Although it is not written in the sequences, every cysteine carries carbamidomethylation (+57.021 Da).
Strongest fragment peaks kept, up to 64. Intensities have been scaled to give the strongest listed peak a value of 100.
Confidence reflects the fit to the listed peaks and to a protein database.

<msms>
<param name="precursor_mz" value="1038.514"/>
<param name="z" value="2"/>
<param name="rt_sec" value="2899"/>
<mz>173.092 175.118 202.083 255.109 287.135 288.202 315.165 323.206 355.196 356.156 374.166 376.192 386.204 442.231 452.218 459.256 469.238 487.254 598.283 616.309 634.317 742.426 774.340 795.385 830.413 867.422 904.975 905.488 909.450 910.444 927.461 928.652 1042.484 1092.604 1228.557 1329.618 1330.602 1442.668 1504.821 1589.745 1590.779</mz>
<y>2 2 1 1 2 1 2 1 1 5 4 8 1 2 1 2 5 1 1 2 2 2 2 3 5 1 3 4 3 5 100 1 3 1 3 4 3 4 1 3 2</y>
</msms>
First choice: TANSIFLTWDPPKNDGGSR (prob. 0.99)
Elemental formula: C91H138N26O30
Monoisotopic mass: 2075.0072 Da
Share of listed intensity explained: 84%
Bonds covered: 12 of 18
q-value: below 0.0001
Protein: Titin (Ttn, A2ASS6)
Position in protein: 15389-15407
Organism: Mus musculus
Peak annotations:
175.118 → y1 +R
376.192 → y4 +GGS
830.413 → y8
927.461 → y9 +P
1042.484 → y10 +D
1228.557 → y11 +W
1329.618 → y12 +T
1589.745 → y14 +FL
795.385 → y14^2
173.092 → b2 +TA
287.135 → b3 +N
374.166 → b4 +S
487.254 → b5 +I
634.317 → b6 +F
909.450 → y9-H2O
910.444 → y9-NH3
356.156 → b4-H2O
469.238 → b5-H2O
616.309 → b6-H2O
459.256 → a5
202.083 → int(NS)
315.165 → int(NSI)
323.206 → int(PPK)
386.204 → int(ANSI)

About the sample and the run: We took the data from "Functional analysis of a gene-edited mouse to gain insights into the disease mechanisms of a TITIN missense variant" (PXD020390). Sample from Mus musculus. Digestion was done with trypsin. Acquisition instrument: Q Exactive.